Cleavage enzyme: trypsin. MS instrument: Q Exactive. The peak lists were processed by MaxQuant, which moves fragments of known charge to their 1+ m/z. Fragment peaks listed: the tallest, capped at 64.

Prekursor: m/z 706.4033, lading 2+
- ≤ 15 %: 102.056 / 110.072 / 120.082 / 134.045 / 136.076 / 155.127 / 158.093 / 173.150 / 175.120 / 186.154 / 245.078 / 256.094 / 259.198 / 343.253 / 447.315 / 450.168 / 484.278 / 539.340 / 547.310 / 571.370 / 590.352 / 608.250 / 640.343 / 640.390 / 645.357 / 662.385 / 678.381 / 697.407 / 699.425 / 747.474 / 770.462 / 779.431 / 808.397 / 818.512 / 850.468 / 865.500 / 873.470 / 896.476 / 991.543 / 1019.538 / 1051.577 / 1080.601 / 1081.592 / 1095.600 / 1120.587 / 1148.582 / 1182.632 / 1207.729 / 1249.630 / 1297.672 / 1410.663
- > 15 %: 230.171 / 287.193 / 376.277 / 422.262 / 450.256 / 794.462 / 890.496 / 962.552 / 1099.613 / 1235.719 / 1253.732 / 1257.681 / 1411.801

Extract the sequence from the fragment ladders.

Given a precursor m/z of 706.4033 and a charge of 2+, the neutral mass equals 1410.792 Da.

y ladder (C-terminus first), start = water + proton (19.018):
y1 376.277: +357.259 = K(+229.16)
y2 539.340: +163.063 = Y
y3 640.390: +101.050 = T
y4 697.407: +57.017 = G
y5 794.462: +97.055 = P
y6 865.500: +71.038 = A
y7 962.552: +97.052 = P
MH+ minus the last y ion: 449.25 = a gap that fits G + Y, after taking off the terminal +229.16 (order open)

b series from the N-terminal end, starting value H+ (1.007):
b1 287.193: +286.186 = G with the terminal +229.16
b2 450.256: +163.063 = Y
b3 547.310: +97.054 = P
b 873.470: +326.160 = an unresolved gap
Subtract the last b ion from the whole peptide (MH+, less water): 520.32 = a gap that fits K(+229.16) + Y (order open)

The peptide that matches is [+229.1629]-GYPAPGTYK[+229.1629], with a calculated mass of 1410.791 Da.

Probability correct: 0.99
Peak identities: 376.277 y1+ +K[+229.1629], 539.340 y2+ +Y, 640.390 y3+ +T, 697.407 y4+ +G, 794.462 y5+ +P, 865.500 y6+ +A, 962.552 y7+ +P, 287.193 b1+ +[+229.1629]-G, 450.256 b2+ +Y, 547.310 b3+ +P, 873.470 b7+, 259.198 a1+, 422.262 a2+, 1411.801 parent+, 136.076 imm. Y, 230.171 tag ion